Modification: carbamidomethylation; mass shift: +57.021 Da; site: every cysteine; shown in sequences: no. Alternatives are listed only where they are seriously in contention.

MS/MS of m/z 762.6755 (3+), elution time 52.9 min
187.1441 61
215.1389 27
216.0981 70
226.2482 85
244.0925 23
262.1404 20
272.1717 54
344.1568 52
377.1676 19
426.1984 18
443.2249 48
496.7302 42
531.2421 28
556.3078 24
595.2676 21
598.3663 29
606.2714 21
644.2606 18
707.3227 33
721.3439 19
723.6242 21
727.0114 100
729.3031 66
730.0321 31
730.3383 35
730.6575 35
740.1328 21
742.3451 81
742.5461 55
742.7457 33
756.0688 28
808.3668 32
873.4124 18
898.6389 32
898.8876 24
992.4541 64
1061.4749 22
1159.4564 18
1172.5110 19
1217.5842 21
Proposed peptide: SQQVINESIQS(+79.97)PSTTTQDDK [99%]
Modifications: phosphorylation on S11 | Molecular formula: C89H149N26O42P | Calculated mass: 2285.0060 Da | Error: -0.6 ppm | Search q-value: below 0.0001
Identified fragments:
  262.1404 y2
  377.1676 y3
  606.2714 y5
  707.3227 y6
  808.3668 y7
  992.4541 y9
  496.7302 y9 2+
  1159.4564 y10
  644.2606 y11 2+
  216.0981 b2
  344.1568 b3
  443.2249 b4
  556.3078 b5
  1061.4749 y10-H3PO4
  531.2421 y10-H3PO4 2+
  595.2676 y11-H3PO4 2+
  873.4124 y16-H3PO4 2+
  426.1984 b4-NH3

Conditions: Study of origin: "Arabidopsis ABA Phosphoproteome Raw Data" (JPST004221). Sampled organism(s): Arabidopsis thaliana. Sample conditions: strain: Col-0; genotype: wild type; material: root; treatment: abscisic acid (ABA); dose: 50 µM; time: 0 min; extract: phosphopeptide enrichment (HAMMOC). Proteins were cut into peptides with trypsin. Tandem mass spectra were obtained on Q Exactive by means of HCD fragmentation.